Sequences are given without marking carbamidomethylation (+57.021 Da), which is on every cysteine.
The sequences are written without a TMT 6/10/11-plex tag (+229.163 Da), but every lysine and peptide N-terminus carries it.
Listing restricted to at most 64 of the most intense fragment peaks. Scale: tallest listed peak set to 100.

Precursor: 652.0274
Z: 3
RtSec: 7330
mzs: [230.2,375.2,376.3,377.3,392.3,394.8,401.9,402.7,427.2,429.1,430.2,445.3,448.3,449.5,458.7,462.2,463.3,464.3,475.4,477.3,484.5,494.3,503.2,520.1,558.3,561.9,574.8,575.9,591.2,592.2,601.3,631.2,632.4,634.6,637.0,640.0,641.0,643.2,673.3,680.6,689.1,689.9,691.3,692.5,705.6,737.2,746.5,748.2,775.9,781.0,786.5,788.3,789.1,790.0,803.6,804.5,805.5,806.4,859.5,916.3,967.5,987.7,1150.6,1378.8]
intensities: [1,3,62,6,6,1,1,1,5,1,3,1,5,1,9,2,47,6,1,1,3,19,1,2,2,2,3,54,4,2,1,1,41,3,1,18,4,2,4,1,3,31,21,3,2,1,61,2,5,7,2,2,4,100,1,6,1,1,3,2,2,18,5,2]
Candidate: FAPDQAGAYLDLSK [0.99]
Chemical formula: C84[13C]8H142N18[15N]2O26 | Monoisotopic mass: 1953.0613 Da | Precursor mass error: -0.5 ppm | Intensity explained: 66% | Protein's organism: Paratrimastix pyriformis
Peak labels: y(1) at 376.3, b(12)++ at 746.5, b(9)++ at 575.9, y(2) at 463.3, b(10)++ at 632.4, b(11)++ at 689.9, y(4) at 691.3, b(8)++ at 494.3, b(8) at 987.7, b(7)++ at 458.7, y(5) at 804.5, y(2) M+1 at 464.3, b(9) at 1150.6, b(2) at 448.3, b(6) at 859.5, y(4) M+1 at 692.5, y(9)-H2O++ at 574.8, y(6)++ at 484.5, b(11) at 1378.8, y(6) at 967.5, y(11)++ at 705.6, y(5) M+1 at 805.5, b(2) M+1 at 449.5

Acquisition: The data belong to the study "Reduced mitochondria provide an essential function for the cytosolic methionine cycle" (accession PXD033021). The sample comes from Paratrimastix pyriformis. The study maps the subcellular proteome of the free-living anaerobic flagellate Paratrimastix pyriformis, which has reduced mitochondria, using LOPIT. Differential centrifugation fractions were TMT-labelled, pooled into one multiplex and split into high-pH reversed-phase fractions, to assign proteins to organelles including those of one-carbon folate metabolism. Recorded for this sample: material: cells; tmt channels: differential centrifugation subcellular fractions (LOPIT). The protease used was trypsin. Fragmentation: CID; instrument: Orbitrap Fusion. Fragment tolerance: 0.5 m/z.